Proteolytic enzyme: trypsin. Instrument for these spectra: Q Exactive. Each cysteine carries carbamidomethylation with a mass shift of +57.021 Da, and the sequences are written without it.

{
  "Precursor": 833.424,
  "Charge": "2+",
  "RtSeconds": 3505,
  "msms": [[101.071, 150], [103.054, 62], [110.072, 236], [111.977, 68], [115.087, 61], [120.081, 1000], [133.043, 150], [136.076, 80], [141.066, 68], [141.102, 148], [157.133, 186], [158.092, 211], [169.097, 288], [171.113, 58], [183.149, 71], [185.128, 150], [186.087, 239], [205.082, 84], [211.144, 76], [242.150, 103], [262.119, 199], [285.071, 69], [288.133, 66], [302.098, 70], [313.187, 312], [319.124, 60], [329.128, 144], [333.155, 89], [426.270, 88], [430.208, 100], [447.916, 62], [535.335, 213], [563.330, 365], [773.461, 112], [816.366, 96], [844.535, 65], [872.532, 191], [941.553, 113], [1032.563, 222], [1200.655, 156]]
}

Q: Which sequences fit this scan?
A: AIQLHPLVCPAFNAD - firm, 99%

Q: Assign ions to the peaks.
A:
Imm-Q 101.071
Imm-H 110.072
Imm-F 120.081
Imm-C(cam) 133.043
internal PA-CO 141.102
a2 157.133
internal NA-CO 158.092
internal PA 169.097
internal PL-CO 183.149
b2 185.128
internal NA 186.087
y2 205.082
internal PL 211.144
internal IQ 242.150
internal FN 262.119
y3-NH3 302.098
b3 313.187
y3 319.124
internal CPA 329.128
internal AFN 333.155
b4 426.270
internal PAFN 430.208
a5 535.335
b5 563.330
b7 773.461
a8 844.535
b8 872.532
b9 1032.563
b11 1200.655

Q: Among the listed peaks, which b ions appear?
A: b2, b3, b4, b5, b7, b8, b9 and b11.

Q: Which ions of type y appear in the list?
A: y2 and y3.